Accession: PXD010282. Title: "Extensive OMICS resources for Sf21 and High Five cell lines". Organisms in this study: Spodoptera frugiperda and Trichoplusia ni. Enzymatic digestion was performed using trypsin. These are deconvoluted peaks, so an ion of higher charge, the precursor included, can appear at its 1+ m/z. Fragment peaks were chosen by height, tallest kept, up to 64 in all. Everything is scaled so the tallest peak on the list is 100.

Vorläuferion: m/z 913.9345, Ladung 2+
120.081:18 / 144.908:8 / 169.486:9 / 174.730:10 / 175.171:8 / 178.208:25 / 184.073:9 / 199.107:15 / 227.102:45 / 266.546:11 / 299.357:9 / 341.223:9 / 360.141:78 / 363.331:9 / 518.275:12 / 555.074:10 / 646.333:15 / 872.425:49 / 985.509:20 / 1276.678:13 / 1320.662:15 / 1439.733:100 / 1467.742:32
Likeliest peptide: RFVDGAPEIFSTFPED (good, 90%)
Modified residues: none
Monoisotopic mass: 1825.8523 Da
Bonds covered: 6 of 15
Measured neutral mass: 1825.854 Da
Specificity: one end was not made by the enzyme
Explained peaks:
120.081,immonium F
199.107,internal PE-28
227.102,internal PE
360.141,y3
518.275,b4
646.333,b6
872.425,b8
985.509,b9
1320.662,b12
1439.733,a13
1467.742,b13